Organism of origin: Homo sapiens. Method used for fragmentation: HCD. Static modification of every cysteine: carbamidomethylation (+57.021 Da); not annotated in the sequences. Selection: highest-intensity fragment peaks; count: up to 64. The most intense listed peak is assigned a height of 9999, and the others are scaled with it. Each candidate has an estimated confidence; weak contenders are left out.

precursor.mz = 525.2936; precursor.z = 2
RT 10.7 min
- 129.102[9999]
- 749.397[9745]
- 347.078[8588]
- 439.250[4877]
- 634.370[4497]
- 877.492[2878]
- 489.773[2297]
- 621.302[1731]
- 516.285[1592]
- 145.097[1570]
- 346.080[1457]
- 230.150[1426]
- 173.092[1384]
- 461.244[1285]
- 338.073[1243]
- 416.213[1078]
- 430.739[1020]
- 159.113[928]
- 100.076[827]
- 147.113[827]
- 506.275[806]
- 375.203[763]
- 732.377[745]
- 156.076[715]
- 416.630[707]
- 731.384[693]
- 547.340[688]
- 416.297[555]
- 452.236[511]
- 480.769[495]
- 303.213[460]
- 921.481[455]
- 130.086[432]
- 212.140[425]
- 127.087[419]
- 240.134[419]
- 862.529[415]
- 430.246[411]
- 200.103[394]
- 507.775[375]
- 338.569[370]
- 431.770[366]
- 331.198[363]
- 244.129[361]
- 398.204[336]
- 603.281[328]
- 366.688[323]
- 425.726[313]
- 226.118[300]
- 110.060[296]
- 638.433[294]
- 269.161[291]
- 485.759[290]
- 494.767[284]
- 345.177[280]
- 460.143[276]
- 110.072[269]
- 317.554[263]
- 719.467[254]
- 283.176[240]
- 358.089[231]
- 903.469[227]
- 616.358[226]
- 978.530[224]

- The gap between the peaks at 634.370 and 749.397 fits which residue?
  Subtraction gives 115.027, which matches the residue mass of aspartate (D) (115.027).

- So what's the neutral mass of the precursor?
  Result 1048.573 Da; calc: (m/z − 1.00728) × 2.

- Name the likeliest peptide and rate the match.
  ATKDSMIRK, probability 99%

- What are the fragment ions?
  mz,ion
129.10,y1-H2O
130.09,y1-NH3
145.10,a2
147.11,y1
173.09,b2
212.14,int(TK-H2O)
230.15,int(TK)
244.13,int(KD)
283.18,b3-H2O
303.21,y2
345.18,int(TKD)
366.69,y6-NH3++
375.20,y6++
398.20,b4-H2O
416.21,b4
416.30,y3
430.25,y7-H2O++
430.74,y7-NH3++
439.25,y7++
452.24,b8++
480.77,y8-H2O++
489.77,y8++
516.29,precursor-H2O++
547.34,y4
616.36,y5-H2O
634.37,y5
731.38,y6-H2O
732.38,y6-NH3
749.40,y6
877.49,y7
903.47,b8
978.53,y8

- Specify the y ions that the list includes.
  y1, y2, y3, y4, y5, y6, y7 and y8.

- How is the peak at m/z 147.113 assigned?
  The ion y1 gives the peak at m/z 147.113; it corresponds to the last residue (K), charge 1+.

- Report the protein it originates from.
  Phosphoinositide 3-kinase adapter protein 1 (PIK3AP1, Q6ZUJ8), residues 479 to 487.